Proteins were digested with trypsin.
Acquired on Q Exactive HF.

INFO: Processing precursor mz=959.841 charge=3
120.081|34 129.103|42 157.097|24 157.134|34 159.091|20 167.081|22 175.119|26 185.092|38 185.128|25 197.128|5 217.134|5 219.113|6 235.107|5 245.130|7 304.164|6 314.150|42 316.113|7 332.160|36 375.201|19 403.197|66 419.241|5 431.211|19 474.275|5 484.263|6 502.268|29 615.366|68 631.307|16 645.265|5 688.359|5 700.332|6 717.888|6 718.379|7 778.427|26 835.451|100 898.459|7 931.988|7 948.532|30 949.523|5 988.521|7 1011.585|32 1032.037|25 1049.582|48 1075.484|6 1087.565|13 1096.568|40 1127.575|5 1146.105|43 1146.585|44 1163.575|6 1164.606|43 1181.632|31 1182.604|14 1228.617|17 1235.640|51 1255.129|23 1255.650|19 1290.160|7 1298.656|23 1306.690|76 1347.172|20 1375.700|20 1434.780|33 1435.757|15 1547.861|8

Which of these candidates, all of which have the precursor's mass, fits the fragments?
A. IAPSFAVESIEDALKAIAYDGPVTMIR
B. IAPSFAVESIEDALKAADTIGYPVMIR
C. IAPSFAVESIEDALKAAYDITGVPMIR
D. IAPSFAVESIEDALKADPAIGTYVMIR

It is B, IAPSFAVESIEDALKAADTIGYPVMIR. A count of matched b and y ions gives 16 for A, 22 for B, 18 for C and 16 for D.

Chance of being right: 99%
Ion assignments: 120.081 is immonium F; 157.097 is int(PS-CO); 157.134 is a2; 167.081 is int(PS-H2O); 175.119 is y1; 185.092 is int(PS); 185.128 is b2; 197.128 is int(PV); 219.113 is int(FA); 235.107 is int(SF); 245.130 is int(MI); 314.150 is int(PSF-H2O); 316.113 is int(EDA); 332.160 is int(PSF); 403.197 is int(APSF); 419.241 is y3; 502.268 is int(PSFAV); 615.366 is y5; 631.307 is int(PSFAVE); 717.888 is y13²⁺; 778.427 is y6; 835.451 is y7; 898.459 is y25³⁺; 931.988 is y17²⁺; 948.532 is y8; 988.521 is y18²⁺; 1032.037 is y19²⁺; 1049.582 is y9; 1087.565 is y20-H2O²⁺; 1096.568 is y20²⁺; 1146.105 is y21²⁺; 1146.585 is y10-H2O; 1164.606 is y10; 1181.632 is y22²⁺; 1235.640 is y11; 1290.160 is y24-NH3²⁺; 1298.656 is y24²⁺; 1306.690 is y12; 1347.172 is y25²⁺; 1434.780 is y13; 1547.861 is y14